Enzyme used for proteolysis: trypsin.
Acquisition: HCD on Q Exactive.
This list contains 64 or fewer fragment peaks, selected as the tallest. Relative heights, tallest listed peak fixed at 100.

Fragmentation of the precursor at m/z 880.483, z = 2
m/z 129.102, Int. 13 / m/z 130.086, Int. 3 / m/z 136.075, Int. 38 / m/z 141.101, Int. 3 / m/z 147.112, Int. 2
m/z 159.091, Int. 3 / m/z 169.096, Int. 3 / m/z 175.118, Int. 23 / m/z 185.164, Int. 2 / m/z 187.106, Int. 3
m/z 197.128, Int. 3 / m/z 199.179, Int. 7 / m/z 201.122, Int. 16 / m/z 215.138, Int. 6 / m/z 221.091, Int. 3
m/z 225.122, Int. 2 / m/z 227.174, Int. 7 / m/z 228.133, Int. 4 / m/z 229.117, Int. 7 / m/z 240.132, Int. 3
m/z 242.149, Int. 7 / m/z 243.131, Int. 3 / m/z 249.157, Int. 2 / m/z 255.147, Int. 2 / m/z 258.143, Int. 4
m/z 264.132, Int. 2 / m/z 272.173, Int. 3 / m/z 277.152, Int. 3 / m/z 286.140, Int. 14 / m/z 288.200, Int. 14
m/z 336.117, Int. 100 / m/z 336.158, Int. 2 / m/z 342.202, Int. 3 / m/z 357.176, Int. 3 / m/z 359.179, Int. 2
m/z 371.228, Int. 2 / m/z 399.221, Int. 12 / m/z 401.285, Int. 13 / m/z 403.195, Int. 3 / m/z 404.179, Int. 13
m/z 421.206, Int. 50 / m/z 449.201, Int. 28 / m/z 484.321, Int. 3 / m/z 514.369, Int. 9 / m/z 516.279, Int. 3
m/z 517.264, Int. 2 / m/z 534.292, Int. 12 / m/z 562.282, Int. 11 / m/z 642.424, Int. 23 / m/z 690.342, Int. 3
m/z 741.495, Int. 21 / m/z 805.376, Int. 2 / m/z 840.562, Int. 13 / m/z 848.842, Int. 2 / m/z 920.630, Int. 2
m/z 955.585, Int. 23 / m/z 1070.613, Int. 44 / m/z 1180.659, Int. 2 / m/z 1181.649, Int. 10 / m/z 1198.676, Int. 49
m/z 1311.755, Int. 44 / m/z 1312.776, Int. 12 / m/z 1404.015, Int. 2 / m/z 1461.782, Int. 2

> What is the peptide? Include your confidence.
1. YGDILQDDVVQLLLR	0.99

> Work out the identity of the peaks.
136.075 immonium Y
175.118 y1
199.179 IL-CO internal
201.122 DI-CO internal
221.091 b2
227.174 IL internal
228.133 VQ internal
229.117 DI internal
242.149 LQ internal
286.140 GDI internal
288.200 y2
336.117 b3
342.202 DIL internal
357.176 LQD internal
399.221 GDIL internal
401.285 y3
421.206 a4
449.201 b4
514.369 y4
534.292 a5
562.282 b5
642.424 y5
690.342 b6
741.495 y6
805.376 b7
840.562 y7
955.585 y8
1070.613 y9
1180.659 y10-H2O
1181.649 y10-NH3
1198.676 y10
1311.755 y11